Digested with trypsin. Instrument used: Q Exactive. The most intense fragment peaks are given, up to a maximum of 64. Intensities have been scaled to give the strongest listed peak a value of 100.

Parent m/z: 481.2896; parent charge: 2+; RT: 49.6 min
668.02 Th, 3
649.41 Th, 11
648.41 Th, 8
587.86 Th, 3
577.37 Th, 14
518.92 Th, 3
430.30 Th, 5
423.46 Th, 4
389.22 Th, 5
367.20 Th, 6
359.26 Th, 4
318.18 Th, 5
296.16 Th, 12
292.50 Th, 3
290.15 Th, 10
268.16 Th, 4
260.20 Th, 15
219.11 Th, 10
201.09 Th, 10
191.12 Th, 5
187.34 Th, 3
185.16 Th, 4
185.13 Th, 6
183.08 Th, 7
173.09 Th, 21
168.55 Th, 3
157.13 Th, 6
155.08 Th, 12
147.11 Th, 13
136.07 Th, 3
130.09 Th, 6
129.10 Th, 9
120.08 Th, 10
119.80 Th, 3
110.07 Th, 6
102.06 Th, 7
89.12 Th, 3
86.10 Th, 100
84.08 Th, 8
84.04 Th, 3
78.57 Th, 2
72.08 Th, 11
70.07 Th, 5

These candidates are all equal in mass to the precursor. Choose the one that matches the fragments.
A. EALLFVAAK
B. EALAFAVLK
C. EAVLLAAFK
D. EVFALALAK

Candidate B. The matched b and y ions number 4 for A, 7 for B, 2 for C and 1 for D.

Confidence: 0.99
Ions assigned: {"147.11": "y1 +K", "260.20": "y2 +L", "359.26": "y3 +V", "430.30": "y4 +A", "577.37": "y5 +F", "648.41": "y6 +A", "201.09": "b2 +EA", "129.10": "y1-18", "130.09": "y1-17", "183.08": "b2-18", "296.16": "b3-18", "367.20": "b4-18", "102.06": "a1", "173.09": "a2", "157.13": "internal AL-28", "185.13": "internal AL", "191.12": "internal AF-28", "219.11": "internal AF", "290.15": "internal AFA", "318.18": "internal FAV", "389.22": "internal AFAV", "72.08": "Imm-V", "84.04": "Imm-E-18", "84.08": "Imm-K-17", "86.10": "Imm-L/I", "120.08": "Imm-F"}